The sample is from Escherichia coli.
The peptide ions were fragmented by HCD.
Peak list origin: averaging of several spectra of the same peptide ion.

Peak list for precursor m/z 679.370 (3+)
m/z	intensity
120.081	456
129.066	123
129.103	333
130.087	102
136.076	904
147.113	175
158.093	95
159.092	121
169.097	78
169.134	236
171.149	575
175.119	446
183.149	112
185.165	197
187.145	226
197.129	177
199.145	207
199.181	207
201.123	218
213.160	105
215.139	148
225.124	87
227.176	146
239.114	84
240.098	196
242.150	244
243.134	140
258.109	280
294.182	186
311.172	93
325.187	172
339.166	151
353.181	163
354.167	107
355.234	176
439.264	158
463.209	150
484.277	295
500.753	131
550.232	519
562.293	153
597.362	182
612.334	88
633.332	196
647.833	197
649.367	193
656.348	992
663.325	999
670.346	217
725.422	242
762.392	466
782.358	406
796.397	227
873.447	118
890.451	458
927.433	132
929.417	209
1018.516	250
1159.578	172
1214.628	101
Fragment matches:
y_1 +R	175.119
y_3 +QC[Carbamidomethyl]	463.209
y_5 +IS	663.325
y_6 +V	762.392
y_7 +Q	890.451
y_8 +Q	1018.516
y_10 +PV	1214.628
y_11++ +P	656.348
b_2 +LL	227.176
b_3 +Q	355.234
b_4 +E	484.277
b_5 +L	597.362
b_6 +Q	725.422
y_1-NH3	158.093
y_8-H2O++	500.753
y_11-NH3++	647.833
a_2	199.181
internal PV-CO	169.134
internal VI-CO	185.165
internal PV	197.129
internal IS	201.123
internal VI	213.160
internal EL-CO	215.139
internal EL-H2O	225.124
internal QE-H2O	240.098
internal LQ	242.150
internal EL	243.134
internal QE	258.109
internal PPV	294.182
internal PVQ	325.187
internal PPVQQV	649.367
Candidates, best first:
#1 LLQELQPPVQQVISQC[Carbamidomethyl]R - near certain, 99%
Molecular formula: C88H150N26O27S